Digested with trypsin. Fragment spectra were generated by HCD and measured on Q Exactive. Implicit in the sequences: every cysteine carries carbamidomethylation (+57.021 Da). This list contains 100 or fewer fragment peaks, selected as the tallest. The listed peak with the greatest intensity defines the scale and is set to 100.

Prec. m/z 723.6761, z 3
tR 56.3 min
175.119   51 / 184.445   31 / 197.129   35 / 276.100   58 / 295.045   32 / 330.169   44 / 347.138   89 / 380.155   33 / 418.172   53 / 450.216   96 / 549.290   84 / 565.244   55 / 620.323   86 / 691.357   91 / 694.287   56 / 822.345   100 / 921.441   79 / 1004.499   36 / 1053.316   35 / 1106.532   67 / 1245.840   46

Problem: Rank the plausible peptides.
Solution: {"M[+15.9949]QAAFEQLQGQTEAAVDTSK": "very strong"}

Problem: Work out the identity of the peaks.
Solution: 822.345 is b(7) | 450.216 is y(4) | 691.357 is y(7) | 347.138 is b(3) | 620.323 is y(6) | 549.290 is y(5) | 921.441 is y(9) | 1106.532 is y(11) | 276.100 is b(2) | 694.287 is b(6) | 565.244 is b(5) | 418.172 is b(4)